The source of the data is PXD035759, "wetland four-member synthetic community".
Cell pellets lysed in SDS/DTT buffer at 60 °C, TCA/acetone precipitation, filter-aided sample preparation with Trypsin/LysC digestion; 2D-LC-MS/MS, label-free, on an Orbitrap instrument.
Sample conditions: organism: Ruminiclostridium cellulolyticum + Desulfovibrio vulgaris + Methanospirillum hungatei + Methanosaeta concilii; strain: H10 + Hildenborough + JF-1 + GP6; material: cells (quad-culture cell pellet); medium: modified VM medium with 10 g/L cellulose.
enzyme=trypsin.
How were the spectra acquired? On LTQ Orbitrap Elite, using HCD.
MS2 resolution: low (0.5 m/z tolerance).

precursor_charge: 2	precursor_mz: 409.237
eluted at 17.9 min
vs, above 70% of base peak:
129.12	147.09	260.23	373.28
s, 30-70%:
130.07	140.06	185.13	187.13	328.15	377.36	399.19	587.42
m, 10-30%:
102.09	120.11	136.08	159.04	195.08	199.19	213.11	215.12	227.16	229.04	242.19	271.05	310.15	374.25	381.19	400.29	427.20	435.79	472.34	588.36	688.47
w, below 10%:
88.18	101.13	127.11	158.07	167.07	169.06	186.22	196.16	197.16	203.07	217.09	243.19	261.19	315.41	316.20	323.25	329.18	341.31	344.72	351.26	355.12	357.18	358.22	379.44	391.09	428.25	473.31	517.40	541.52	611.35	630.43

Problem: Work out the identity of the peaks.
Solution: 147.09 is y1 +K, 260.23 is y2 +L, 373.28 is y3 +L, 472.34 is y4 +V, 587.42 is y5 +D, 688.47 is y6 +T, 344.72 is y6^2, 129.12 is y1-H2O, 242.19 is y2-H2O, 213.11 is b2-H2O, 328.15 is b3-H2O, 427.20 is b4-H2O, 102.09 is a1, 203.07 is a2, 374.25 is y3 iso1, 428.25 is b4-H2O iso1, 473.31 is y4 iso1, 588.36 is y5 iso1

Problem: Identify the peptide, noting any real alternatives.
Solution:
1) ETDVLLK (prob. 0.99)

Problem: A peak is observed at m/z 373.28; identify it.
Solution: m/z 373.28 = y3; the last 3 residues (LLK), charge 1+.

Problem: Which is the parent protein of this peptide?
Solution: Pantothenate synthetase (panC, B8I2Z3, Ruminiclostridium cellulolyticum), residues 218 to 224.

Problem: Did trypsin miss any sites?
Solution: Zero.

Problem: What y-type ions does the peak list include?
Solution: y1, y2, y3, y4, y5 and y6.